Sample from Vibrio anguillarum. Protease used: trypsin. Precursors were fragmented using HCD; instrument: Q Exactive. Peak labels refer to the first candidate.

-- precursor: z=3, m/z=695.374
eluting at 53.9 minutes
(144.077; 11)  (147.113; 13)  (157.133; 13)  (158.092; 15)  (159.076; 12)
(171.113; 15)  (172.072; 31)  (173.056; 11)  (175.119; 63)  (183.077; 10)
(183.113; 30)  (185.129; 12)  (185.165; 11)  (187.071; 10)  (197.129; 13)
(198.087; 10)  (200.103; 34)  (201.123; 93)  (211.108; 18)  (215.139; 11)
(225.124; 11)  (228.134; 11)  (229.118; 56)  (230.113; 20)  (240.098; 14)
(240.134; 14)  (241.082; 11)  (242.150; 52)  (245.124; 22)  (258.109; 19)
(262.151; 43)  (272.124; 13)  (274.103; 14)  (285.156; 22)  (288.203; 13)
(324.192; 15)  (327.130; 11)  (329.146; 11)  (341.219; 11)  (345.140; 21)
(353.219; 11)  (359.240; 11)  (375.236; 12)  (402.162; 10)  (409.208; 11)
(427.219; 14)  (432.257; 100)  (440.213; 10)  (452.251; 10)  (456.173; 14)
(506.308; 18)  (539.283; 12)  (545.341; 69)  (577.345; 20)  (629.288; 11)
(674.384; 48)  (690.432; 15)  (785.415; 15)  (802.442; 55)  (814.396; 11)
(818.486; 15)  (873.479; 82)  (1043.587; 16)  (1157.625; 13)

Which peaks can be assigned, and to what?
144.077 [int(NG-CO)] | 157.133 [int(AI-CO)] | 158.092 [y1-NH3] | 159.076 [int(SA)] | 171.113 [int(GL)] | 172.072 [int(NG)] | 175.119 [y1] | 185.129 [int(AI)] | 187.071 [int(AD)] | 200.103 [int(AQ)] | 201.123 [a2] | 211.108 [b2-H2O] | 228.134 [int(IN)] | 229.118 [b2] | 230.113 [int(QE-CO)] | 240.098 [int(QE-H2O)] | 242.150 [int(LQ)] | 245.124 [y2-NH3] | 258.109 [int(QE)] | 262.151 [y2] | 274.103 [int(SAD)] | 285.156 [int(ING)] | 324.192 [b3-H2O] | 329.146 [int(AQE)] | 341.219 [int(VLQ)] | 345.140 [int(SADA)] | 375.236 [y3] | 402.162 [int(QSAD)] | 432.257 [y4] | 452.251 [b4-H2O] | 539.283 [b5-H2O] | 545.341 [y5] | 674.384 [y6] | 785.415 [y7-NH3] | 802.442 [y7] | 814.396 [b8] | 873.479 [y8] | 1043.587 [y10] | 1157.625 [y11]

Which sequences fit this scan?
- EVLQSADAINGLAQELGLSR (prob. 0.99)

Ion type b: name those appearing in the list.
b2 and b8.